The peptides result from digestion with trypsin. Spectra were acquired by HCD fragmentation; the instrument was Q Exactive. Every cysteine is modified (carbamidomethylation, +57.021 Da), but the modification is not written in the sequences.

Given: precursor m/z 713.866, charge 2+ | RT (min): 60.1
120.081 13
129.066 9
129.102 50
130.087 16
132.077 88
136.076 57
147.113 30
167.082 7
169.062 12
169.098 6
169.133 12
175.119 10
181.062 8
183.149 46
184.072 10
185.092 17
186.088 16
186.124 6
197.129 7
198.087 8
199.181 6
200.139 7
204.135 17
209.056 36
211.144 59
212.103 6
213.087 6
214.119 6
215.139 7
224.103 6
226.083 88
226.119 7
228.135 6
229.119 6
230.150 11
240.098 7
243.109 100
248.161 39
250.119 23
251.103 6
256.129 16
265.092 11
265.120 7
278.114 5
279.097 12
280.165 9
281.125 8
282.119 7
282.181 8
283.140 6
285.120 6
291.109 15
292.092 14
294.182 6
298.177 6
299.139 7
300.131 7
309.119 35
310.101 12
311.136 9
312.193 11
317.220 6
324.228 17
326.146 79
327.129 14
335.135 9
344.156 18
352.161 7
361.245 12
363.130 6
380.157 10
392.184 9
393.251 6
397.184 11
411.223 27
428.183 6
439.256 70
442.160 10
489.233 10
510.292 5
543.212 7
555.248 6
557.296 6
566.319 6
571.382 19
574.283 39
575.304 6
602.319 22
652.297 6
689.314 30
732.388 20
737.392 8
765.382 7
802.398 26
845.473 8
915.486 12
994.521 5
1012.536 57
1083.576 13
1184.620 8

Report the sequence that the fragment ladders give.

For precursor m/z 713.866 and charge 2+: neutral mass 1425.717 Da.

Beginning at water plus a proton (19.018), read the y ions from the C-terminus:
y1 147.113: +128.095 = K
y2 248.161: +101.048 = T
y3 411.223: +163.062 = Y
y4 574.283: +163.060 = Y
y5 689.314: +115.031 = D
y6 802.398: +113.084 = L/I
y7 915.486: +113.088 = L/I
y8 1012.536: +97.050 = P
y9 1083.576: +71.040 = A
y10 1184.620: +101.044 = T
Last y ion to whole peptide (MH+): 242.10 = a mass that would fit N + Q

For the b series, read from the N-terminus and start from a proton (1.007):
b2 243.109: +242.102 = a mass that would fit N + Q
b3 344.156: +101.047 = T

What the steps support is {242.102}TAPLLDYYTK; they leave the rest open. L = Leu or Ile.

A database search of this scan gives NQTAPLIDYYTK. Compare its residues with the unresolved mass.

The gap of 242.102 is NQ, calculated 242.102.
Peptide mass: 1425.714 Da (calculated).

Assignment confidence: very high
Explained peaks: 243.109 b2; 226.083 b2-NH3; 326.146 b3-H2O; 439.256 internal PLID; 1012.536 y8; 136.076 immonium Y; 129.102 y1-H2O; 574.283 y4; 248.161 y2; 689.314 y5; 147.113 y1; 411.223 y3; 802.398 y6; 602.319 internal PLIDY; 344.156 b3; 324.228 internal PLI; 130.087 y1-NH3; 327.129 b3-NH3; 1083.576 y9; 915.486 y7; 397.184 b4-H2O; 230.150 y2-H2O; 442.160 internal DYY; 392.184 internal IDY; 1184.620 y10; 282.181 internal APL; 765.382 internal PLIDYY; 543.212 internal DYYT; 555.248 internal IDYY; 428.183 internal YYT; 994.521 y8-H2O